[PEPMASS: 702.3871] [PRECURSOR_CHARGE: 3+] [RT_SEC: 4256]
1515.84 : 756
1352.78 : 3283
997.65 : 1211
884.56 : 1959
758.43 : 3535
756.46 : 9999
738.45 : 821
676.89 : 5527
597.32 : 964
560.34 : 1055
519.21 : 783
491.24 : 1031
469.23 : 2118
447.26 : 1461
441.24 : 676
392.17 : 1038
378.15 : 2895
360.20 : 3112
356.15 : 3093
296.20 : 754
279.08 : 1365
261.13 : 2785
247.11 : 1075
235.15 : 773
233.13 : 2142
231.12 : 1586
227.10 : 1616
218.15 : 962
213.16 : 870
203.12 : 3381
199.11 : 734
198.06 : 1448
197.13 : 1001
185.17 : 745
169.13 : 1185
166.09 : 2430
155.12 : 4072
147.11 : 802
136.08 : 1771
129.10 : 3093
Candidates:
1. VMM[+15.9949]LVYPEELKPVLTQAK (prob. 75%)
2. VM[+15.9949]MLVYPEELKPVLTQAK (prob. 20%)
The fragments leave the site open.
From protein: Telomere-associated protein RIF1 (RIF1, Q5UIP0)
Assignments (top candidate): y7 at 756.46, y12(2+) at 676.89, y13(2+) at 758.43, a2 at 203.12, y12 at 1352.78, int M[+15.9949]LV at 360.20, y1-H2O at 129.10, int PEE at 356.15, b3 at 378.15, int M[+15.9949]L at 261.13, int M[+15.9949]L-CO at 233.13, int PEEL at 469.23, y8 at 884.56, Y immonium at 136.08, int PE at 227.10, b2 at 231.12, y4 at 447.26, int MM[+15.9949] at 279.08, y9 at 997.65, int PV-CO at 169.13, y5 at 560.34, int MM[+15.9949]L at 392.17, b4 at 491.24, int PV at 197.13, int PEELK at 597.32, y2 at 218.15, int LV at 213.16, y7-H2O at 738.45, y1 at 147.11, int YPEE at 519.21, y13 at 1515.84, int LV-CO at 185.17, int PE-CO at 199.11

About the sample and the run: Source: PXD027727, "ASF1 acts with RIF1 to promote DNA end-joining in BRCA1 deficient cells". The sample was obtained from Homo sapiens. Sample details: strain: HEK293T; material: cells; genotype: SFB tag knock-in at endogenous RIF1 N-terminus; treatment: bait: SFB-RIF1; extract: chromatin fraction, tandem affinity purification. The sample was digested using trypsin. Acquisition: HCD on Q Exactive HF.